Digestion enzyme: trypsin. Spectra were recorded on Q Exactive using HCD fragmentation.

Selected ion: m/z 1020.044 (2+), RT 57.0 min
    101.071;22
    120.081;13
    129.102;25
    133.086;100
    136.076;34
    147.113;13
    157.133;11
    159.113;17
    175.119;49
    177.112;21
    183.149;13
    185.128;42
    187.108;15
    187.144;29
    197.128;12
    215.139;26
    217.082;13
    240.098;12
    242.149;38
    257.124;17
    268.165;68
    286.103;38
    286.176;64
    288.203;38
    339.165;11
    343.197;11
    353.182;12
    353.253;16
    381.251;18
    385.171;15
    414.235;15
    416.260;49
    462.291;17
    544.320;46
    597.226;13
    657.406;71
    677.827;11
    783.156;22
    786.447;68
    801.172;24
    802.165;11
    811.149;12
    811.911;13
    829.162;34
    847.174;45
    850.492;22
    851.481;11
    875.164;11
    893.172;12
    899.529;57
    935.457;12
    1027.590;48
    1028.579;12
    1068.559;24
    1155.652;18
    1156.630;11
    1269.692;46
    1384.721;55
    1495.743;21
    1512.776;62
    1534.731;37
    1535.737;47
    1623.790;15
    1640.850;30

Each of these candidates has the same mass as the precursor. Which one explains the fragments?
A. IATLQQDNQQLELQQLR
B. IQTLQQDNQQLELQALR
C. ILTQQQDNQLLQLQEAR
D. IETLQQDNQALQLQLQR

IATLQQDNQQLELQQLR, candidate A.

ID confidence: 0.99
Annotation: y1 +R at 175.119; y2 +L at 288.203; y3 +Q at 416.260; y4 +Q at 544.320; y5 +L at 657.406; y6 +E at 786.447; y7 +L at 899.529; y8 +Q at 1027.590; y9 +Q at 1155.652; y10 +N at 1269.692; y11 +D at 1384.721; y12 +Q at 1512.776; b2 +IA at 185.128; b3 +T at 286.176; y12-NH3 at 1495.743; y13-H2O^2 at 811.911; b3-H2O at 268.165; b4-H2O at 381.251; a2 at 157.133; internal TL-CO at 187.144; internal TL-H2O at 197.128; internal TL at 215.139; internal LQ at 242.149; internal QQ at 257.124; internal TLQ at 343.197; internal ATLQ at 414.235; Imm-Q at 101.071